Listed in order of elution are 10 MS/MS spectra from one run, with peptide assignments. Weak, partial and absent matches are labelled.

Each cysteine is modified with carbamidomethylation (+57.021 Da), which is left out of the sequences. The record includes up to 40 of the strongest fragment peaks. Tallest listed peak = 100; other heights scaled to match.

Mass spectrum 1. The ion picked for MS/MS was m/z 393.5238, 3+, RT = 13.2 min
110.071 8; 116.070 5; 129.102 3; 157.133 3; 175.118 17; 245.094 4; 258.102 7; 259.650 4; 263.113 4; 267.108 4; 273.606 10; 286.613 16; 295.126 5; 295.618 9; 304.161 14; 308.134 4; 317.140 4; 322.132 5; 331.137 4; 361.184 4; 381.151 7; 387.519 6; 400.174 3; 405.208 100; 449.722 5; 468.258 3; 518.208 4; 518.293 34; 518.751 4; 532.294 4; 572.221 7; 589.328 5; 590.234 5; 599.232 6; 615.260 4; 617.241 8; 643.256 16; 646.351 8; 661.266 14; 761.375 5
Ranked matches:
#1 (ac)-THHDGAITER (very strong, 99%)
Precursor mass error: +1.7 ppm; Neutral mass: 1177.550 Da
Fragment matches: Imm-H (110.071), a1 (116.070), y1 (175.118), b4-H2O 2+ (258.102), y4 2+ (259.650), b2-H2O (263.113), b4 2+ (267.108), b5-H2O 2+ (286.613), b5 2+ (295.618), y2 (304.161), b6-H2O 2+ (322.132), b6 2+ (331.137), int(HDGA) (381.151), precursor-H2O 3+ (387.519), b3-H2O (400.174), y3 (405.208), y8 2+ (449.722), y4 (518.293), b5-H2O (572.221), y5 (589.328), b5 (590.234), b6-H2O (643.256), y6 (646.351), b6 (661.266), y7 (761.375)

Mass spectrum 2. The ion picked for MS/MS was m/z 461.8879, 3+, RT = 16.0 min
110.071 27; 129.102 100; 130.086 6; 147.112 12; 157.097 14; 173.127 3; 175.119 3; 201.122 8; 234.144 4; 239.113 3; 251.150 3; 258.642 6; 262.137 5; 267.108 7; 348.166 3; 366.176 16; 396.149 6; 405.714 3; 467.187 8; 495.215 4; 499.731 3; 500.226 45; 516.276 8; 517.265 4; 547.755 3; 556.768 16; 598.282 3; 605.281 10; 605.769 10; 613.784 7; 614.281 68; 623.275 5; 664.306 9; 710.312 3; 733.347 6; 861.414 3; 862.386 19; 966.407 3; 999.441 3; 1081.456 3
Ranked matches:
#1 GVDLHEQSQQN(deam)K (strong, 90%)
Precursor mass error: -0.5 ppm; Neutral mass: 1382.642 Da
Fragment matches: Imm-H (110.071), a2 (129.102), y1-NH3 (130.086), y1 (147.112), b2 (157.097), int(HE-CO) (239.113), int(LH) (251.150), y2 (262.137), int(HE) (267.108), int(DLH) (366.176), int(DLHE) (495.215), y8 2+ (500.226), y9 2+ (556.768), y5 (605.281), y10-NH3 2+ (605.769), y10 2+ (614.281), y6 (733.347), y7 (862.386), y8 (999.441)

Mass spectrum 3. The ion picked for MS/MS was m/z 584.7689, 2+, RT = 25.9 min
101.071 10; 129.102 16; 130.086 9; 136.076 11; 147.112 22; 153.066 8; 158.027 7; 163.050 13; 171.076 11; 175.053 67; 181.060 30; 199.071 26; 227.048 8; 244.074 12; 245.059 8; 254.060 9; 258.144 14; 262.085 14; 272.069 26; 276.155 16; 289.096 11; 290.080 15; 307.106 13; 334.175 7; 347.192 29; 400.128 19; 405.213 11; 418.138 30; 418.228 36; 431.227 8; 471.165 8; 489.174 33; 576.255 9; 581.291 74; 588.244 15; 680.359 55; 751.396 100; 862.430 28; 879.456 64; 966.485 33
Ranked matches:
#1 (ac)-CSQAVYAAEK (very strong, 99%)
Precursor mass error: +0.2 ppm; Neutral mass: 1167.523 Da
Fragment matches: Imm-Q (101.071), y1-H2O (129.102), y1-NH3 (130.086), Imm-Y (136.076), y1 (147.112), a1 (175.053), y2-H2O (258.144), a2 (262.085), b2-H2O (272.069), y2 (276.155), b2 (290.080), int(AVY) (334.175), y3 (347.192), b3-H2O (400.128), int(AVYA) (405.213), b3 (418.138), y4 (418.228), y8-H2O 2+ (431.227), b4-H2O (471.165), b4 (489.174), precursor-NH3 2+ (576.255), y5 (581.291), b5 (588.244), y6 (680.359), y7 (751.396), y8-NH3 (862.430), y8 (879.456), y9 (966.485)

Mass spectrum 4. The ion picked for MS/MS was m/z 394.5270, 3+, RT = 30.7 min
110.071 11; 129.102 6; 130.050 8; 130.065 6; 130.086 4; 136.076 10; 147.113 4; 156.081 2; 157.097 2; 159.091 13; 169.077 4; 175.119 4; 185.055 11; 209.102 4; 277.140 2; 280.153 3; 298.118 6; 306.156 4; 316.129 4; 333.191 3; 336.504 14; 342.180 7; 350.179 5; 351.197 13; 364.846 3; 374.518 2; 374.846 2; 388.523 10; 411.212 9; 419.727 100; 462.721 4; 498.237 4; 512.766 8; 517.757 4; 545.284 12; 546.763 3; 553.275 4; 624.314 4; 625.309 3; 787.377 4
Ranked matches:
#1 (carb)-NWHRPCLR (strong, 90%)
Precursor mass error: -6.8 ppm; Neutral mass: 1180.559 Da
Fragment matches: Imm-H (110.071), Imm-W (159.091), y1 (175.119), y6 3+ (280.153), y7 3+ (342.180), y5 2+ (351.197), precursor-H2O 3+ (388.523), y6-NH3 2+ (411.212), y6 2+ (419.727), y7 2+ (512.766), y4 (545.284)

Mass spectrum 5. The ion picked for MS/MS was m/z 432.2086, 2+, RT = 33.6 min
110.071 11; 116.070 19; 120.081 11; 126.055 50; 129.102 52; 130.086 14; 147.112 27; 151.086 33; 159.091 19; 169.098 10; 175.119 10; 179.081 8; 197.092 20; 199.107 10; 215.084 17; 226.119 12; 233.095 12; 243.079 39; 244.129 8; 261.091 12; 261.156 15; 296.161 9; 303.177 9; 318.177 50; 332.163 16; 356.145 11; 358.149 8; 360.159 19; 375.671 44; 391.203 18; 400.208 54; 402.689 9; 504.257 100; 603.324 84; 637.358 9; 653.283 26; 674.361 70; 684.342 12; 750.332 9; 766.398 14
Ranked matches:
#1 (ac)-M(ox)AVWGNK (very strong, 99%)
Precursor mass error: +2.2 ppm; Neutral mass: 862.403 Da
Fragment matches: y1-H2O (129.102), y1-NH3 (130.086), y1 (147.112), Imm-W (159.091), b2-CH4SO (197.092), a2 (233.095), b2-H2O (243.079), y2-NH3 (244.129), b2 (261.091), y2 (261.156), b3-CH4SO (296.161), y3 (318.177), a3 (332.163), int(WGN) (358.149), b3 (360.159), precursor-CH4SO 2+ (400.208), y4 (504.257), y5 (603.324), y6 (674.361)

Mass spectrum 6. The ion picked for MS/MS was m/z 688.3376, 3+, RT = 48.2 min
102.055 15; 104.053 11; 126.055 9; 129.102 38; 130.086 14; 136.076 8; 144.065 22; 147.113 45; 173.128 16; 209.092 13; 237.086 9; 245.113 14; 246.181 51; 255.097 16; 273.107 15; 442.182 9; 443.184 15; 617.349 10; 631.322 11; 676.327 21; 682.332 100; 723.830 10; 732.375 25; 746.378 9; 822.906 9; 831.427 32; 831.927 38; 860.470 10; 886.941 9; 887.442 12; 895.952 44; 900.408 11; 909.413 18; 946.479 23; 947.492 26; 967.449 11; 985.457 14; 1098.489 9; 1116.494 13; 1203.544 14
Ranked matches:
#1 (ac)-ETEGLRQEMSKDLEEVK (very strong, 99%)
Precursor mass error: +1.0 ppm; Neutral mass: 2061.991 Da
Fragment matches: Imm-E (102.055), Imm-M (104.053), y1-H2O (129.102), y1-NH3 (130.086), a1 (144.065), y1 (147.113), a2 (245.113), y2 (246.181), b2-H2O (255.097), b2 (273.107), y5 (617.349), y16 3+ (631.322), precursor-H2O 3+ (682.332), b12 2+ (723.830), y6 (732.375), y12 2+ (746.378), y14-NH3 2+ (822.906), y14 2+ (831.427), y14 2+ M+1 (831.927), y7 (860.470), y15-H2O 2+ (886.941), y15-NH3 2+ (887.442), y15 2+ (895.952), b15-H2O 2+ (900.408), b15 2+ (909.413), y16 2+ (946.479), y8 (947.492), b8-H2O (967.449), b8 (985.457), b9-H2O (1098.489), b9 (1116.494)

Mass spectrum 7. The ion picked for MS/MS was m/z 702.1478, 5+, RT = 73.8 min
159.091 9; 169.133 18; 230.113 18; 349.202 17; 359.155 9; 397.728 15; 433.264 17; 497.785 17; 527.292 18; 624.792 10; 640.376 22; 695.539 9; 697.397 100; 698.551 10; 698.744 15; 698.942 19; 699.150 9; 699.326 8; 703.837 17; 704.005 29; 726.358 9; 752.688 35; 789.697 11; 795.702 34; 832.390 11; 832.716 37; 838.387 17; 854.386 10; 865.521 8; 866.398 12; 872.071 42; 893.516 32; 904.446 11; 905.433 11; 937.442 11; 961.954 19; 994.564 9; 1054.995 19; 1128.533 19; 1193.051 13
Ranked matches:
#1 LREQLGPVTQEFWDNLEKETEGLRQEM(ox)SK (strong, 90%)
Precursor mass error: -3.5 ppm; Neutral mass: 3505.703 Da
Fragment matches: Imm-W (159.091), int(TQ) (230.113), b6 2+ (349.202), int(TQE) (359.155), b7 2+ (397.728), b9 2+ (497.785), b4 (527.292), b5 (640.376), b6 (697.397), precursor-H2O 5+ (698.551), precursor-NH3 5+ (698.744), precursor-NH3 5+ M+1 (698.942), y12 2+ (726.358), y18 3+ (752.688), y19 3+ (795.702), y20 3+ (838.387), a8 (865.521), y21 3+ (872.071), b8 (893.516), y15 2+ (904.446), y23 3+ (937.442), y16 2+ (961.954), b9 (994.564), y17 2+ (1054.995), y18 2+ (1128.533), y19 2+ (1193.051)

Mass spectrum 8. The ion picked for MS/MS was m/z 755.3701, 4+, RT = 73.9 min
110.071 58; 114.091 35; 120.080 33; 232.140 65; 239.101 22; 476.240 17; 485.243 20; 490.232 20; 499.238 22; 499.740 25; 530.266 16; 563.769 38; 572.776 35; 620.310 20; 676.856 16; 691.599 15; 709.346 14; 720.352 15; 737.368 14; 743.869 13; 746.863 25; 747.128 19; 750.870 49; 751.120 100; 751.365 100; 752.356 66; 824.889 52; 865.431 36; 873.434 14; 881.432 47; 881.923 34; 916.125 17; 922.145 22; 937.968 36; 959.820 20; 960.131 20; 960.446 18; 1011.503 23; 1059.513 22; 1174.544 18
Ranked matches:
#1 (ac)-VDDKVNFHFILFNNVDGHLYELDGR (very strong, 99%)
Precursor mass error: -5.3 ppm; Neutral mass: 3017.451 Da
Fragment matches: Imm-H (110.071), a1 (114.091), Imm-F (120.080), y2 (232.140), b2-H2O (239.101), b8-H2O 2+ (490.232), b8 2+ (499.238), b8 2+ M+1 (499.740), y9 2+ (530.266), b9-H2O 2+ (563.769), b9 2+ (572.776), b10-H2O 2+ (620.310), b11-H2O 2+ (676.856), y18 3+ (720.352), precursor-H2O 4+ (750.870), precursor-NH3 4+ (751.120), y13 2+ (751.365), y6 (752.356), y14 2+ (824.889), y7 (865.431), b14 2+ (873.434), y15 2+ (881.432), y16 2+ (937.968), y24 3+ (959.820), y17 2+ (1011.503), y9 (1059.513), y10 (1174.544)

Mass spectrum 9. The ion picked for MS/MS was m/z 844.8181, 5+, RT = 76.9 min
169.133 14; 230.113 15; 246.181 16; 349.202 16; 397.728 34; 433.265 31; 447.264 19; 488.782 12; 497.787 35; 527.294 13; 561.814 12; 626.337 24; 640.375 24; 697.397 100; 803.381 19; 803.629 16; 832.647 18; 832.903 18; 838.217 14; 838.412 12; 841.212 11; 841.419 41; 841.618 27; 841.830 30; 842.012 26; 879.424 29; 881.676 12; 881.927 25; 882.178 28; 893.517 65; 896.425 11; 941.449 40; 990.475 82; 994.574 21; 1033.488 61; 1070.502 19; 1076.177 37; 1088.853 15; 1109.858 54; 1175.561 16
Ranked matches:
#1 LREQLGPVTQEFWDNLEKETEGLRQEM(ox)SKDLEEVK (strong, 90%)
Precursor mass error: -4.8 ppm; Neutral mass: 4219.054 Da
Fragment matches: int(TQ) (230.113), y2 (246.181), b6 2+ (349.202), b7 2+ (397.728), b8 2+ (447.264), b9-H2O 2+ (488.782), b9 2+ (497.787), b4 (527.294), b10 2+ (561.814), b11 2+ (626.337), b5 (640.375), b6 (697.397), precursor-H2O 5+ (841.212), precursor-NH3 5+ (841.419), precursor-NH3 5+ M+1 (841.618), y22 3+ (879.424), b8 (893.517), y23 3+ (941.449), y24 3+ (990.475), b9 (994.574), y25 3+ (1033.488), y26 3+ (1076.177), y27 3+ (1109.858)

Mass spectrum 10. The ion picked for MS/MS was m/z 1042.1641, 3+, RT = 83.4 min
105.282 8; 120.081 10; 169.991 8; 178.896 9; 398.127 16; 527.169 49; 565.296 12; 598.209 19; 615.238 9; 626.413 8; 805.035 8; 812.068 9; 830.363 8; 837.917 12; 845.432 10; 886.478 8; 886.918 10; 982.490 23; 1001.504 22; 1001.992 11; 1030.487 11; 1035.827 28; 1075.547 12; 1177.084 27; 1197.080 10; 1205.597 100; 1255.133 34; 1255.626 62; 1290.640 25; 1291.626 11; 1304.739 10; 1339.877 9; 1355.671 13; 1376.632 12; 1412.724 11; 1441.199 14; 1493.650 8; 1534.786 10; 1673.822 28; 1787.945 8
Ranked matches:
#1 Q(deam)DGNEAVGGFFSQIGQLYMVHHLWAYR (weak, 45%)
#2 QDGNEAVGGFFSQIGQLYMVHHLWAYR selected as M+1 (very weak, 25%)
#3 QDGN(deam)EAVGGFFSQIGQLYMVHHLWAYR (very weak, 20%)
Neutral mass: 3123.470 Da
Fragment matches, assuming the first: Imm-F (120.081), b4-H2O (398.127), b5-H2O (527.169), b6-H2O (598.209), y6 (845.432), y7 (982.490), y16 2+ (1001.504), y19 2+ (1177.084), y20-NH3 2+ (1197.080), y20 2+ (1205.597), y21 2+ (1255.133), y21 2+ M+1 (1255.626), y22 2+ (1290.640), y13 (1673.822)

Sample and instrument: The sample was taken from Homo sapiens. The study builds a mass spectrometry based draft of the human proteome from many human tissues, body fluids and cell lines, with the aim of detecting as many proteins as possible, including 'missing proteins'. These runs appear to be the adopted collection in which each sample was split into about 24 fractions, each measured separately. Enzymatic digestion was performed using trypsin. Fragmentation mode: HCD.